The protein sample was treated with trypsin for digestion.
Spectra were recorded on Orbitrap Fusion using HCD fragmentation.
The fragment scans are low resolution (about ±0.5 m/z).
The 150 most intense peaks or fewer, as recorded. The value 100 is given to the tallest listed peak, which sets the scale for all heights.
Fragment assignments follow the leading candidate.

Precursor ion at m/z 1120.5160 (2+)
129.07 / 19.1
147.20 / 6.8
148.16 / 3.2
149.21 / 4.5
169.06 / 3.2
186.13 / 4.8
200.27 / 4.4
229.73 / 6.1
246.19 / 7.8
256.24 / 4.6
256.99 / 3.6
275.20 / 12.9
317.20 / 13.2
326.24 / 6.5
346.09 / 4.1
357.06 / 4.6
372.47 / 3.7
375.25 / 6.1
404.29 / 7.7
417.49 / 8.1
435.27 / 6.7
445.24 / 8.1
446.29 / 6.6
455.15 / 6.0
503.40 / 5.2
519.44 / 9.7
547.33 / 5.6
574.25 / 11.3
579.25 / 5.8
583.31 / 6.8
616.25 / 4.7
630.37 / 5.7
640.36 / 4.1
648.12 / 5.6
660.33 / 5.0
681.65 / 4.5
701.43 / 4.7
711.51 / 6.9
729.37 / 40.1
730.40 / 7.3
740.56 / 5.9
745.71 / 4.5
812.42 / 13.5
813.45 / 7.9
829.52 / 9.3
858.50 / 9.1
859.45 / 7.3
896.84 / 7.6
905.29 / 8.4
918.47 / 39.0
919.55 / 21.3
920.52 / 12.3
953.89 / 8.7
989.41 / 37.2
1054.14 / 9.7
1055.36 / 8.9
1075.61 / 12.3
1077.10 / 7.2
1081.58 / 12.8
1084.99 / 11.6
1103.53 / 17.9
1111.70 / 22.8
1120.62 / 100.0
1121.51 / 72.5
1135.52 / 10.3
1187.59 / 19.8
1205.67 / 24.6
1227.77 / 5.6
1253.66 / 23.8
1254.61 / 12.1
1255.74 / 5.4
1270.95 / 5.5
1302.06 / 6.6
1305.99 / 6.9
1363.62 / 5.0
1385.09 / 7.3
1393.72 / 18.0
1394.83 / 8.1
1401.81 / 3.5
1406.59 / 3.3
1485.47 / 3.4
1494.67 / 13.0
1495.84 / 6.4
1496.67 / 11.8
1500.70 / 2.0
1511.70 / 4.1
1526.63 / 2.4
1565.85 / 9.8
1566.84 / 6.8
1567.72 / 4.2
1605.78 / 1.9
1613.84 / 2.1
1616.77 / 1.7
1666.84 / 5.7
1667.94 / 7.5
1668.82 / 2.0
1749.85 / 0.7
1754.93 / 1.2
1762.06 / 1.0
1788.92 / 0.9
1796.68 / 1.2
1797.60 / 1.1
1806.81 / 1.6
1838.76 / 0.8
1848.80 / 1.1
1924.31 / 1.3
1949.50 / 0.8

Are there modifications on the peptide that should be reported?
None.

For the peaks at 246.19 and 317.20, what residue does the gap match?
The peaks are 71.01 apart, matching alanine (A) with residue mass 71.04.

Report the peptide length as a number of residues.
The peptide is 20 residues long.

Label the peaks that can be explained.
147.20 → y1 +K
275.20 → y2 +K
404.29 → y3 +E
519.44 → y4 +D
858.50 → y7 +EPI
1205.67 → y10 +AFE
1393.72 → y12 +GM
1494.67 → y13 +T
1565.85 → y14 +A
1666.84 → y15 +T
246.19 → b2 +MN
317.20 → b3 +A
445.24 → b4 +Q
574.25 → b5 +E
1253.66 → b12
1511.70 → b14 +EE
129.07 → y1-H2O
711.51 → y6-H2O
829.52 → b8-H2O
729.37 → y6 or b7-NH3
1111.70 → precursor-H2O++
1254.61 → b12 isotope
1394.83 → y12 isotope
1495.84 → y13 isotope
1566.84 → y14 isotope

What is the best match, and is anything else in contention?
1. MNAQETATGMAFEEPIDEKK 0.99